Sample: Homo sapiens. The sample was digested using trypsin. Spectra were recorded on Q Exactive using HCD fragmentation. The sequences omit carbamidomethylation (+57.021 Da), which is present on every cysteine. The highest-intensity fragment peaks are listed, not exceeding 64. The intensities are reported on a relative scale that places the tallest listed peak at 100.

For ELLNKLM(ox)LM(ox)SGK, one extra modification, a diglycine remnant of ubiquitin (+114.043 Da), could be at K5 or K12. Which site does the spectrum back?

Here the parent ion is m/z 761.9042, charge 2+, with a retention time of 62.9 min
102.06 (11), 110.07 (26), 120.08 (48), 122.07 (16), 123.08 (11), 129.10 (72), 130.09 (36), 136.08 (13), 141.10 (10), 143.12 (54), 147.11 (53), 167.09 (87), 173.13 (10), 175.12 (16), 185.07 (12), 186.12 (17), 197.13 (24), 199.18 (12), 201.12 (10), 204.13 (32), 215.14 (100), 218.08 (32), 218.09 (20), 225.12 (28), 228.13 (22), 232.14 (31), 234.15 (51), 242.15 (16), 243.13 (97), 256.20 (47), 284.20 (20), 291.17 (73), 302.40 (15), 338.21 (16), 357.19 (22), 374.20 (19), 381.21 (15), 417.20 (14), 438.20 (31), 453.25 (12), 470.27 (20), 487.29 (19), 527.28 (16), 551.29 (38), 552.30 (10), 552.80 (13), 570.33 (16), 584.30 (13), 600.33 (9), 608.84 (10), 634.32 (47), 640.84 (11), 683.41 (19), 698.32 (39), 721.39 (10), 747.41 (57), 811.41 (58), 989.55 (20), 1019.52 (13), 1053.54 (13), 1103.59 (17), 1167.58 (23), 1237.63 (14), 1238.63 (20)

The observation of y1 at 147.11, y3 at 291.17 and y7 at 811.41 is consistent with K5 and inconsistent with K12. Answer: K5 (ELLNK(gg)LM(ox)LM(ox)SGK).

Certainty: firm
Peak annotations:
a1: 102.06
y1-18: 129.10
y1-17: 130.09
y1: 147.11
y2-18: 186.12
y2: 204.13
a2: 215.14
b2-18: 225.12
b2: 243.13
y3: 291.17
b3-18: 338.21
y4-64: 374.20
y4: 438.20
LNK(gg) internal: 470.27
y5-64: 487.29
y8^2: 527.28
y5: 551.29
y9-64^2: 552.30
y9-64^2+i: 552.80
y9^2: 584.30
y10-64^2: 608.84
y6-64: 634.32
y10^2: 640.84
y6: 698.32
y7-64: 747.41
y7: 811.41
y8-64: 989.55
y8: 1053.54
y9-64: 1103.59
y9: 1167.58